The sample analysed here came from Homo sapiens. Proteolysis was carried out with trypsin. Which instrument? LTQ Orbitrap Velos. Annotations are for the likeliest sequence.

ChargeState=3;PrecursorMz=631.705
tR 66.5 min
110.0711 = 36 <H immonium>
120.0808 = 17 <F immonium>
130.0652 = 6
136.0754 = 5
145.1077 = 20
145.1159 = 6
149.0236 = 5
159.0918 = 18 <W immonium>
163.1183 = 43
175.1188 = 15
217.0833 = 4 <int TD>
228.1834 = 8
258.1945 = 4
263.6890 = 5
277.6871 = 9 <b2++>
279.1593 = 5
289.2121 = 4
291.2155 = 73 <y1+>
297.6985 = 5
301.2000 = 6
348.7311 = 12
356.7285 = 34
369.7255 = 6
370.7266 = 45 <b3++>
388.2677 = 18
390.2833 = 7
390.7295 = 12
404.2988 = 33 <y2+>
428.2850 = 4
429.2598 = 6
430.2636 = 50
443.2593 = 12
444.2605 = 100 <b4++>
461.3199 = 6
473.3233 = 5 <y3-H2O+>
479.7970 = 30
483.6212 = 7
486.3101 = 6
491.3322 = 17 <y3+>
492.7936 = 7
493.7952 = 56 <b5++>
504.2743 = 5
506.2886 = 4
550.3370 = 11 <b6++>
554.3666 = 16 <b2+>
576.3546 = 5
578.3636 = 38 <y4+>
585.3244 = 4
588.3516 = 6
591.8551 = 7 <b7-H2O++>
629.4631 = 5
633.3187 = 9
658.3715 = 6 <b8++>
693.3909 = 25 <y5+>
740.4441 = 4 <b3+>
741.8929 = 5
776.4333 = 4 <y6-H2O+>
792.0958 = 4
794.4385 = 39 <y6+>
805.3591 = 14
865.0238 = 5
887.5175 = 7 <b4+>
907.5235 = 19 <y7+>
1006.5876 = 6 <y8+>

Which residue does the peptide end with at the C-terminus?
Lysine, K.

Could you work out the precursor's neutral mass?
Multiplying (m/z − 1.00728) by 3 gives a neutral mass of 1892.093 Da.

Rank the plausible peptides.
[+144.1021]-K[+144.1021]HWFVLTDSSLK[+144.1021]
Probability: 0.99

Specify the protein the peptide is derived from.
TRIO and F-actin-binding protein (TRIOBP, Q9H2D6), residues 1809 to 1820.